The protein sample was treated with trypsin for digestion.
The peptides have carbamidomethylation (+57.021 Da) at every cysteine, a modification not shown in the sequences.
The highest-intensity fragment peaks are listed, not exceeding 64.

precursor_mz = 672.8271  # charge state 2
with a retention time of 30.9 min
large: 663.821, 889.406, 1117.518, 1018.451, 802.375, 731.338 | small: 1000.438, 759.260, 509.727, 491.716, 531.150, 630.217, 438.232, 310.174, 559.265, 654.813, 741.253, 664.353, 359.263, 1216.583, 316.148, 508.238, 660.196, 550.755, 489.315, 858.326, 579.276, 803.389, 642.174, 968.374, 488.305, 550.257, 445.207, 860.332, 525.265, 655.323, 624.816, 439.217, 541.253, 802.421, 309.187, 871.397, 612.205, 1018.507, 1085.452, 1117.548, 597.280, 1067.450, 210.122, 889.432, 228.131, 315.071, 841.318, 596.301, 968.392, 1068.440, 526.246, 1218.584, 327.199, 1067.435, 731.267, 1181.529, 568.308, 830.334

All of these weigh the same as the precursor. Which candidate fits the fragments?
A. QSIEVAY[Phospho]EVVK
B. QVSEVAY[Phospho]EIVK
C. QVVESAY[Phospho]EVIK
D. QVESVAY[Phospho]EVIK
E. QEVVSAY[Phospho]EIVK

Answer: C
b and y ions that find a matching peak: 1 for A, 8 for B, 14 for C, 9 for D and 7 for E.

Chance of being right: 0.99
Peak assignments: 359.263 y3; 488.305 y4; 731.338 y5; 802.375 y6; 889.406 y7; 445.207 y7^2; 1018.451 y8; 509.727 y8^2; 1117.518 y9; 559.265 y9^2; 1216.583 y10; 228.131 b2; 327.199 b3; 1085.452 b9; 871.397 y7-H2O; 1000.438 y8-H2O; 550.257 y9-H2O^2; 550.755 y9-NH3^2; 210.122 b2-H2O; 309.187 b3-H2O; 310.174 b3-NH3; 438.232 b4-H2O; 439.217 b4-NH3; 525.265 b5-H2O; 526.246 b5-NH3; 596.301 b6-H2O; 597.280 b6-NH3; 968.374 b8-H2O; 1067.450 b9-H2O; 1068.440 b9-NH3; 663.821 parent-H2O^2; 315.071 int(AY[Phospho]); 316.148 int(VES); 531.150 int(ESAY[Phospho])